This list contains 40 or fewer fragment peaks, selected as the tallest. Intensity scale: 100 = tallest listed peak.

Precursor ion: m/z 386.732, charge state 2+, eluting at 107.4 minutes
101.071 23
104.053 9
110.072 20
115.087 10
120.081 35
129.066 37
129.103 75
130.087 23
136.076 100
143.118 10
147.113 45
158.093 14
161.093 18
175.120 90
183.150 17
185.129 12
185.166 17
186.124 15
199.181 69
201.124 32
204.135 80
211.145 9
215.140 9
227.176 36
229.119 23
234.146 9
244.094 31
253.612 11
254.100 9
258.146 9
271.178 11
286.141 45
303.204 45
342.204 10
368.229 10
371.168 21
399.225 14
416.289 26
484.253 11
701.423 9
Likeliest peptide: QDIIVGK
Estimated probability: 99%
Mods: none; Calculated monoisotopic mass: 771.4491 Da; Cleavages seen: 5 of 6; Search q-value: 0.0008
Annotation:
101.071 23 a1
104.053 9 unassigned
110.072 20 unassigned
115.087 10 unassigned
120.081 35 unassigned
129.066 37 unassigned
129.103 75 y1-H2O
130.087 23 y1-NH3
136.076 100 unassigned
143.118 10 unassigned
147.113 45 y1
158.093 14 unassigned
161.093 18 unassigned
175.120 90 unassigned
183.150 17 unassigned
185.129 12 unassigned
185.166 17 unassigned
186.124 15 y2-H2O
199.181 69 unassigned
201.124 32 unassigned
204.135 80 y2
211.145 9 unassigned
215.140 9 unassigned
227.176 36 unassigned
229.119 23 unassigned
234.146 9 unassigned
244.094 31 b2
253.612 11 unassigned
254.100 9 unassigned
258.146 9 unassigned
271.178 11 unassigned
286.141 45 unassigned
303.204 45 y3
342.204 10 int. DII
368.229 10 unassigned
371.168 21 unassigned
399.225 14 unassigned
416.289 26 y4
484.253 11 unassigned
701.423 9 unassigned

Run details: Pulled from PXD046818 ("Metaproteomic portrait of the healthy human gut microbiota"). Re-analysis of ten public label-free fecal metaproteomics datasets from healthy adults across several countries, aiming to define core and variable gut microbial functions and taxon contributions to metabolic pathways. Results are rank-based or averaged across datasets because preparation and analytical methods differ. Experimental condition: organism: human gut metagenome; material: feces; clinical group: healthy. The enzyme used for digestion was trypsin. Spectra were acquired by HCD fragmentation; the instrument was orbitrap.